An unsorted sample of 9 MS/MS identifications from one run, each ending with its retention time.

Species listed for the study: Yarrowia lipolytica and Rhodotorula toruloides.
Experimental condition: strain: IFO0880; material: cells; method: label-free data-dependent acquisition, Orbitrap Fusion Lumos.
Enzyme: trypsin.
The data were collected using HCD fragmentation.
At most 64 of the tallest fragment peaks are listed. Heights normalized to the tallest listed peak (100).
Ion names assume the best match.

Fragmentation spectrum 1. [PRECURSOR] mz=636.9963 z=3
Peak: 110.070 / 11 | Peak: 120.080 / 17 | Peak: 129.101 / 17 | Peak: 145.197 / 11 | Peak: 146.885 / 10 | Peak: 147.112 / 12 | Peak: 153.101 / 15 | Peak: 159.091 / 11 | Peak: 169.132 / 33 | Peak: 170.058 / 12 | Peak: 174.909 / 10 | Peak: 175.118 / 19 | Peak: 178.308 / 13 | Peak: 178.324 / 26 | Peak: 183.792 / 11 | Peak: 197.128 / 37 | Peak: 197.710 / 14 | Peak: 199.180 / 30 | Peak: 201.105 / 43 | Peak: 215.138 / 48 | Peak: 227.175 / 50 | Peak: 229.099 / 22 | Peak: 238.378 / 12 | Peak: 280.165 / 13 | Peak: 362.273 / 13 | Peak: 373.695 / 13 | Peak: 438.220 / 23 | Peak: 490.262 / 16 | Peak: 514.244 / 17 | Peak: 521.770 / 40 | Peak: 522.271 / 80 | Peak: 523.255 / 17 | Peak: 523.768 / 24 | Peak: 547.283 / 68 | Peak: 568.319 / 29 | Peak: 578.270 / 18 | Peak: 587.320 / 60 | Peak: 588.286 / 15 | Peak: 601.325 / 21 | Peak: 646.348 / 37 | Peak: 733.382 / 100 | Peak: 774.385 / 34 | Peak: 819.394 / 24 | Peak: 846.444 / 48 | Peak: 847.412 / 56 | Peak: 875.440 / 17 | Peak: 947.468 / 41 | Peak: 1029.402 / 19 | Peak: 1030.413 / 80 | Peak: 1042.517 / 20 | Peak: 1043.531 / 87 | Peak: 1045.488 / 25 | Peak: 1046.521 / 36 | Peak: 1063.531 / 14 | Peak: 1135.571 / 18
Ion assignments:
* 175.118 = y1 +R
* 490.262 = y4 +EVS
* 547.283 = y5 +G
* 646.348 = y6 +V
* 733.382 = y7 +S
* 578.270 = b5
* 774.385 = b7 +PV
* 875.440 = b8 +T
* 438.220 = b8++
* 1063.531 = b10 +ST
* 1045.488 = b10-H2O
* 523.255 = b10-H2O++
* 110.070 = immonium H
Rank 1: HQQPSPVTSTISVGEVSR (0.99)
RT (min): 45.4

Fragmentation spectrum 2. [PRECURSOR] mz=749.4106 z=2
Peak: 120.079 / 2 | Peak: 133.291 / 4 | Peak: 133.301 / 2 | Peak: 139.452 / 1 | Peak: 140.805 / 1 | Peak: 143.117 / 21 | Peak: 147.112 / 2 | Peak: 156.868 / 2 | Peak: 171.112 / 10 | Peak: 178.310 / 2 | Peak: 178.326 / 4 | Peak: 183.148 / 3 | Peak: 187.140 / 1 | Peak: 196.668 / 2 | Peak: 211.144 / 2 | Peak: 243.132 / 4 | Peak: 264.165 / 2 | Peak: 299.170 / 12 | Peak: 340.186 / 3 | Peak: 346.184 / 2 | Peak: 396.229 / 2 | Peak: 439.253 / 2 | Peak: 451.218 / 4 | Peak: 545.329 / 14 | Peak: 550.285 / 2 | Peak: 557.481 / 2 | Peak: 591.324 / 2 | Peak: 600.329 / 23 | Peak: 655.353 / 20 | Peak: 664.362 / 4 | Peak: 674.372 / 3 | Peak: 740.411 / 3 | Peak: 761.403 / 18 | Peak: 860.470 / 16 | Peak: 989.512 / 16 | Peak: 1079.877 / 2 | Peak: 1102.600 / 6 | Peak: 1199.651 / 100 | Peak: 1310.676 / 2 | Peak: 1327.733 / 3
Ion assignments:
* 147.112 = y1 +K
* 545.329 = y5
* 674.372 = y6 +E
* 761.403 = y7 +S
* 860.470 = y8 +V
* 989.512 = y9 +E
* 1102.600 = y10 +L
* 1199.651 = y11 +P
* 600.329 = y11++
* 664.362 = y12++ +Q
* 171.112 = b2 +GI
* 299.170 = b3 +Q
* 396.229 = b4 +P
* 591.324 = y11-H2O++
* 1310.676 = y12-NH3
* 655.353 = y12-H2O++
* 143.117 = a2
* 740.411 = p-H2O++
* 183.148 = internal PL-CO
* 211.144 = internal PL
* 243.132 = internal LE
* 340.186 = internal PLE
* 439.253 = internal PLEV
Rank 1: GIQPLEVSEPTSLK (0.99)
RT (min): 59.2

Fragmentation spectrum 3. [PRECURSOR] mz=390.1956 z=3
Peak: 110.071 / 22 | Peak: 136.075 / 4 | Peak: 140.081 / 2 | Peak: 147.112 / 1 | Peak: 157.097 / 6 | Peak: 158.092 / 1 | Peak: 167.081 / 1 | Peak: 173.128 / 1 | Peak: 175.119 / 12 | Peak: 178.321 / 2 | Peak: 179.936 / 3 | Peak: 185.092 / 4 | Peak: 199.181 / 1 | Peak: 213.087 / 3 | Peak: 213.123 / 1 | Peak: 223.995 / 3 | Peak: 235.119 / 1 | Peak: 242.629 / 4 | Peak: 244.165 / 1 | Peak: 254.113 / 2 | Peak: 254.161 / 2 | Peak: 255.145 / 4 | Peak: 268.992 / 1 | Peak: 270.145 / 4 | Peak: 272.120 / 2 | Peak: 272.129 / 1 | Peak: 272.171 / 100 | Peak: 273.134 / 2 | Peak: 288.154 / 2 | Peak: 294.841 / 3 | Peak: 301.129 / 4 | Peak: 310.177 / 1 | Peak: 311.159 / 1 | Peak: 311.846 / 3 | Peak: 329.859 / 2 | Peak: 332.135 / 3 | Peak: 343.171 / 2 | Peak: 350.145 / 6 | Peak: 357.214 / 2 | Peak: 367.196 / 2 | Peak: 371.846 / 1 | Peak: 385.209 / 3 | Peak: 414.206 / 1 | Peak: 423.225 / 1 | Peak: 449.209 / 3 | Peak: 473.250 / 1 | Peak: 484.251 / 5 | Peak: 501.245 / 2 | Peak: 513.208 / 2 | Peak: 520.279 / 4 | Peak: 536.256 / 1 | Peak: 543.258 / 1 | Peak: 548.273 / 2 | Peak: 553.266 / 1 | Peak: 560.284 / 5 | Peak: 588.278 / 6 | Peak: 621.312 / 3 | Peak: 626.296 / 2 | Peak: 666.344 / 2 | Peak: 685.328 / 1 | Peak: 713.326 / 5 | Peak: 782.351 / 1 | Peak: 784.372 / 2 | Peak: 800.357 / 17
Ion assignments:
* 175.119 = y1 +R
* 272.171 = y2 +P
* 484.251 = y4 +PD
* 242.629 = y4++
* 621.312 = y5 +H
* 311.159 = y5++
* 784.372 = y6 +Y
* 536.256 = y9++ +SSL
* 185.092 = b2 +PS
* 272.120 = b3 +S
* 385.209 = b4 +L
* 548.273 = b5 +Y
* 685.328 = b6 +H
* 343.171 = b6++
* 449.209 = b8++ +PD
* 158.092 = y1-NH3
* 254.161 = y2-H2O
* 255.145 = y2-NH3
* 167.081 = b2-H2O
* 254.113 = b3-H2O
* 367.196 = b4-H2O
* 157.097 = a2
* 357.214 = a4
* 520.279 = a5
* 213.087 = internal PD
* 235.119 = internal HP
* 270.145 = internal SSL-H2O
* 273.134 = internal YH-CO
* 288.154 = internal SSL
* 301.129 = internal YH
* 350.145 = internal HPD
* 501.245 = internal SLYH
* 513.208 = internal YHPD
* 110.071 = immonium H
* 136.075 = immonium Y
Rank 1: PSSLYHPDPR (0.99)
RT (min): 41.3

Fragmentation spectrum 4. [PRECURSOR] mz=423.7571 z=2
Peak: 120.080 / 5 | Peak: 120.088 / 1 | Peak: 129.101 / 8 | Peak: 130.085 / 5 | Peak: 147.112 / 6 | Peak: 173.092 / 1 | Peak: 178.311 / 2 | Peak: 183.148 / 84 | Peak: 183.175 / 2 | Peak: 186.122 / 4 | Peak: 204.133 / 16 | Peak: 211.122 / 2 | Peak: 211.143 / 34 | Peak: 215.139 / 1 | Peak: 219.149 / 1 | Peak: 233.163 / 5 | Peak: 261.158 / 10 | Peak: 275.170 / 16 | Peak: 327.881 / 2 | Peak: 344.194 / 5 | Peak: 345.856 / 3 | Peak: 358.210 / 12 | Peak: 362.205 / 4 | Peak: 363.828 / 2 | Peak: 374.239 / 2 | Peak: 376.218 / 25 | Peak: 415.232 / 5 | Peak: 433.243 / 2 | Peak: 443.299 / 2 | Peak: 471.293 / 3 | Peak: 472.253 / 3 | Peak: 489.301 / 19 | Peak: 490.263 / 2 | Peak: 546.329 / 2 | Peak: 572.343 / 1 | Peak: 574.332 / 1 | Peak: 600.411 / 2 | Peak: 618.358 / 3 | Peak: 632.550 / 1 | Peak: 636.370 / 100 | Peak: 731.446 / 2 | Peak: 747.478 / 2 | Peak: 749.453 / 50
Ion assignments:
* 147.112 = y1 +K
* 204.133 = y2 +G
* 275.170 = y3 +A
* 376.218 = y4 +T
* 489.301 = y5 +L
* 636.370 = y6 +F
* 749.453 = y7 +L
* 211.143 = b2 +PL
* 358.210 = b3 +F
* 471.293 = b4 +L
* 572.343 = b5 +T
* 129.101 = y1-H2O
* 130.085 = y1-NH3
* 186.122 = y2-H2O
* 618.358 = y6-H2O
* 731.446 = y7-H2O
* 183.148 = a2
* 443.299 = a4
* 173.092 = internal TA
* 215.139 = internal LT
* 233.163 = internal LF-CO
* 261.158 = internal LF
* 344.194 = internal FLT-H2O
* 362.205 = internal FLT
* 374.239 = internal LFL
* 433.243 = internal FLTA
* 120.080 = immonium F
Rank 1: PLFLTAGK (0.99)
RT (min): 77.7

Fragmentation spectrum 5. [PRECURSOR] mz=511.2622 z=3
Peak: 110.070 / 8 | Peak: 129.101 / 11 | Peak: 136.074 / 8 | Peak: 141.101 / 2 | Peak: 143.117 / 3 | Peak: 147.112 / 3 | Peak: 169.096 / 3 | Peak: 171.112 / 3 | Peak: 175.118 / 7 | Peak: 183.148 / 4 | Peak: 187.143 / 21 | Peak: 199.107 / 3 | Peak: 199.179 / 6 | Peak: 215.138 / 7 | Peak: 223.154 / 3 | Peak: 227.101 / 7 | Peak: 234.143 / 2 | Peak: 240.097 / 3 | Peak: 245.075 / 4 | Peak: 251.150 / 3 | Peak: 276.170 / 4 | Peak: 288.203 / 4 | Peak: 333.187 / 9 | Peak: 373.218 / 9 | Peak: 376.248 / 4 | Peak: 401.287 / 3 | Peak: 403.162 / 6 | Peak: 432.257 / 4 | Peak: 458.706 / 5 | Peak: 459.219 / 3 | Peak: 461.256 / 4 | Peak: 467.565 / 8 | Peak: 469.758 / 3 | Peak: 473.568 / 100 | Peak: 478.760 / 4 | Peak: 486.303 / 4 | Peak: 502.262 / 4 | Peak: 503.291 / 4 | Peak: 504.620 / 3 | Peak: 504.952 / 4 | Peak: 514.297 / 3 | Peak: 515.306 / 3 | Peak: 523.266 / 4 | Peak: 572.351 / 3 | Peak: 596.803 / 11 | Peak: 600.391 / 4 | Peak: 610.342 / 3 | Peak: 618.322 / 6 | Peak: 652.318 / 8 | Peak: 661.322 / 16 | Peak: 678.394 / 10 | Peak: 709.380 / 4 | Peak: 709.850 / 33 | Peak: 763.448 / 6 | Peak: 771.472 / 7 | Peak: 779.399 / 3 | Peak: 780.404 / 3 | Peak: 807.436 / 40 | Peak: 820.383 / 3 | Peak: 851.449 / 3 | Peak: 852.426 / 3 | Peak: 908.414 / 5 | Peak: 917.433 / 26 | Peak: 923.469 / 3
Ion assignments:
* 175.118 = y1 +R
* 333.187 = y3 +AS
* 432.257 = y4 +V
* 503.291 = y5 +A
* 618.322 = y6 +D
* 820.383 = y8 +SD
* 917.433 = y9 +P
* 459.219 = y9++
* 523.266 = y10++ +K
* 596.803 = y11++ +F
* 661.322 = y12++ +E
* 709.850 = y13++ +P
* 473.568 = y13+++
* 652.318 = y12-H2O++
* 183.148 = a2
* 502.262 = internal PEFK
Rank 1: LPEFKPSDDAVASR (0.99)
RT (min): 46.6

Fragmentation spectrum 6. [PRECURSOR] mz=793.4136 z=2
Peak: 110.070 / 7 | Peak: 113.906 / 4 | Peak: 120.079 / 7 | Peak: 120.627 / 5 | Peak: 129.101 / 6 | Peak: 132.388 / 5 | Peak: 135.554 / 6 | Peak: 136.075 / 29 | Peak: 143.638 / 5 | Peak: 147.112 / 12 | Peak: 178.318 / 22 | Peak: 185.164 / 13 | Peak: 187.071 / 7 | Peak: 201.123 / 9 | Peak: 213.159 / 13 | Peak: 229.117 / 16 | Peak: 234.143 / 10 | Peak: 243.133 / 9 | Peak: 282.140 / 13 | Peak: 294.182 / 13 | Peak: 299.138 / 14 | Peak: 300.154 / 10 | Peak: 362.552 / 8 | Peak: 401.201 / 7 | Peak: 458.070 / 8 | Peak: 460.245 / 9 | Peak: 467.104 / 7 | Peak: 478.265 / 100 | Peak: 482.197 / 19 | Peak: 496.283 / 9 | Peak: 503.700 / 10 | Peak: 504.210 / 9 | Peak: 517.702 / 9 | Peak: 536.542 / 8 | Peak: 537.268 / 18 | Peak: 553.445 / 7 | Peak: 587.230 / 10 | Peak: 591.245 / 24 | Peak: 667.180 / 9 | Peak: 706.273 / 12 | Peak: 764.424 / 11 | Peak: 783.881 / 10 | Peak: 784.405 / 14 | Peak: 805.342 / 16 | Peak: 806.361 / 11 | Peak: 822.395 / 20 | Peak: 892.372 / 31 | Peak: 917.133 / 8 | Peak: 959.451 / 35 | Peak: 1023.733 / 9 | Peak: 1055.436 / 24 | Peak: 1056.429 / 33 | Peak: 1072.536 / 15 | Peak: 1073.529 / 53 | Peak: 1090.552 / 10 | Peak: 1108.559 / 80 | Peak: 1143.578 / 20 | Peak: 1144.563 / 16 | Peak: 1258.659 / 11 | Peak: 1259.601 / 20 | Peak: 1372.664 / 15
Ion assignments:
* 147.112 = y1 +K
* 294.182 = y2 +F
* 478.265 = y4 +PS
* 822.395 = y7 +TQD
* 959.451 = y8 +H
* 1072.536 = y9 +L
* 1143.578 = y10 +A
* 201.123 = b2 +LS
* 764.424 = b7
* 1108.559 = b10 +TQD
* 129.101 = y1-H2O
* 1090.552 = b10-H2O
* 784.405 = p-H2O++
* 401.201 = internal SLEA
* 482.197 = internal HTQD
* 110.070 = immonium H
* 120.079 = immonium F
Rank 1: LSLEALHTQDPSFK (0.99)
RT (min): 67.7

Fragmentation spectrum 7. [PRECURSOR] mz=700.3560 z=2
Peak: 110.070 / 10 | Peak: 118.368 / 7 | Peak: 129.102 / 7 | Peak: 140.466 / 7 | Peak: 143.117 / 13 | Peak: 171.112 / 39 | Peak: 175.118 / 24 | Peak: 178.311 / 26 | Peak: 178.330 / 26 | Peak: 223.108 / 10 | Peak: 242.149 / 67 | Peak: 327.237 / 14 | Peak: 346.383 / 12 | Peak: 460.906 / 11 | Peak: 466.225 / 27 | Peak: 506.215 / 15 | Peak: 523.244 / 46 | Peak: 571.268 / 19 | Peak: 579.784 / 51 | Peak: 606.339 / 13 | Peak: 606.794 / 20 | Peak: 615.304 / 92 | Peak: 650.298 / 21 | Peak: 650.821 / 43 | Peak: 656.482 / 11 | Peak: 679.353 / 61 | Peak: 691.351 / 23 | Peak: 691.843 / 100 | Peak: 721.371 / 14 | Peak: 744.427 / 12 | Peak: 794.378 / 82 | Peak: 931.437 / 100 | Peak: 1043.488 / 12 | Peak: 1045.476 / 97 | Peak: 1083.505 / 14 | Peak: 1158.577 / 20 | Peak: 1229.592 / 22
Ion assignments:
* 175.118 = y1 +R
* 679.353 = y6
* 794.378 = y7 +D
* 931.437 = y8 +H
* 466.225 = y8++
* 1045.476 = y9 +N
* 523.244 = y9++
* 1158.577 = y10 +L
* 579.784 = y10++
* 1229.592 = y11 +A
* 615.304 = y11++
* 650.821 = y12++ +A
* 171.112 = b2 +VA
* 242.149 = b3 +A
* 606.339 = b6 +LNH
* 721.371 = b7 +D
* 1083.505 = b10 +SQF
* 571.268 = y10-NH3++
* 606.794 = y11-NH3++
* 143.117 = a2
* 691.351 = p-H2O++
* 691.843 = p-NH3++
* 110.070 = immonium H
Rank 1: VAALNHDSQFAAR (0.99)
RT (min): 30.4

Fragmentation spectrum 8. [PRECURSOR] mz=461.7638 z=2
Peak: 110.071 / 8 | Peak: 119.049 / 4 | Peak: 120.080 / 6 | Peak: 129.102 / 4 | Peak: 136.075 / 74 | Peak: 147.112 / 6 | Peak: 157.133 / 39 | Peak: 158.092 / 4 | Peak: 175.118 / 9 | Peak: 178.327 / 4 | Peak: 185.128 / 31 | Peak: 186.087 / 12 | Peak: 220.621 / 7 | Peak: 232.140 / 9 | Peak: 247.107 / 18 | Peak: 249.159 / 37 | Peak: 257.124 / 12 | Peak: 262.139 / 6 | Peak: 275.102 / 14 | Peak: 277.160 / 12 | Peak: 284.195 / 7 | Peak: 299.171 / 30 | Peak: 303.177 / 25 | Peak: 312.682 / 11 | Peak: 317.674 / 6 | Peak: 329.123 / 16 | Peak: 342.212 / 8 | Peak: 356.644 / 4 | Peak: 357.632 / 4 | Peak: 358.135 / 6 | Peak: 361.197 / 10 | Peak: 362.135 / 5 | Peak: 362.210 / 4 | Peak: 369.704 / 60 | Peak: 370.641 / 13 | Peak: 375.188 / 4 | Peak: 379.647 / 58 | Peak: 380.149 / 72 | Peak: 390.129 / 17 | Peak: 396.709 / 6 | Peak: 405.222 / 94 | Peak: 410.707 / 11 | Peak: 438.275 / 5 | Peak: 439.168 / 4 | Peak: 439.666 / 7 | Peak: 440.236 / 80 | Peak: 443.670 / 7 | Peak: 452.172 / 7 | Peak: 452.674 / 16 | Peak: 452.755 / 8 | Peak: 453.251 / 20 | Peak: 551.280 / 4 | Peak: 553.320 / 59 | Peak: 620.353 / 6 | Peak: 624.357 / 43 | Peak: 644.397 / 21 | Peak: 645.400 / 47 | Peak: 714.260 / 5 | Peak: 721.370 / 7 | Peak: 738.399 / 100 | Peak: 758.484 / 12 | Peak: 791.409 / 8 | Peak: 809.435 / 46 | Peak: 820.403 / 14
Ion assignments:
* 175.118 = y1 +R
* 232.140 = y2 +G
* 303.177 = y3 +A
* 440.236 = y4 +H
* 220.621 = y4++
* 553.320 = y5 +L
* 624.357 = y6 +A
* 312.682 = y6++
* 738.399 = y7 +N
* 369.704 = y7++
* 809.435 = y8 +A
* 405.222 = y8++
* 185.128 = b2 +IA
* 299.171 = b3 +N
* 620.353 = b6 +ALH
* 158.092 = y1-NH3
* 721.370 = y7-NH3
* 396.709 = y8-NH3++
* 157.133 = a2
* 452.755 = p-H2O++
* 453.251 = p-NH3++
* 186.087 = internal AN
* 257.124 = internal ANA
* 110.071 = immonium H
Rank 1: IANALHAGR (0.99)
RT (min): 60.8

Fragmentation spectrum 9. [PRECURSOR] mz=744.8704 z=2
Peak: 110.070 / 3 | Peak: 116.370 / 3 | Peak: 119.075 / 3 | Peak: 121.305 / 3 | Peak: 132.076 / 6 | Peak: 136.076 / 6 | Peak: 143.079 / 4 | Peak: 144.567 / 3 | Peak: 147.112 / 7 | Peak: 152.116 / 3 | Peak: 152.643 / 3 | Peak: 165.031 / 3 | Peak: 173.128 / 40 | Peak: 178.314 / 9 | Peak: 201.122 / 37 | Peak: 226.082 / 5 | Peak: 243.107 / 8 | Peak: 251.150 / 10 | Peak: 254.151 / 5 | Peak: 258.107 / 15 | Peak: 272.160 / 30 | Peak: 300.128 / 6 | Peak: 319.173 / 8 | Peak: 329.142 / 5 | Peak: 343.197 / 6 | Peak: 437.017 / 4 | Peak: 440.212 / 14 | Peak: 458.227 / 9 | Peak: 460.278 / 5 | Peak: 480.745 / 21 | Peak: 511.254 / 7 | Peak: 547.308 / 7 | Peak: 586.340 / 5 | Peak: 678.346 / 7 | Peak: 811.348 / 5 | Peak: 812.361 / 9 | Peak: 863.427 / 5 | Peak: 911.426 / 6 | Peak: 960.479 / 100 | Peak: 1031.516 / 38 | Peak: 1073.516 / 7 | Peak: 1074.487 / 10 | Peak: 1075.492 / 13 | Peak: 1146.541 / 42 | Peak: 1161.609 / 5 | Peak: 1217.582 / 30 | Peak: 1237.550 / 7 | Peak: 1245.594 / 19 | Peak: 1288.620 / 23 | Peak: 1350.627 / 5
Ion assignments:
* 147.112 = y1 +K
* 460.278 = y4 +ELA
* 547.308 = y5 +S
* 678.346 = y6 +M
* 863.427 = y8 +NA
* 960.479 = y9 +P
* 480.745 = y9++
* 1031.516 = y10 +A
* 1146.541 = y11 +D
* 1217.582 = y12 +A
* 1288.620 = y13 +A
* 201.122 = b2 +SL
* 272.160 = b3 +A
* 343.197 = b4 +A
* 458.227 = b5 +D
* 254.151 = b3-H2O
* 440.212 = b5-H2O
* 511.254 = b6-H2O
* 173.128 = a2
* 258.107 = internal AAD
* 329.142 = internal AADA
Rank 1: SLAADAPNAMSELAK (0.99)
RT (min): 57.3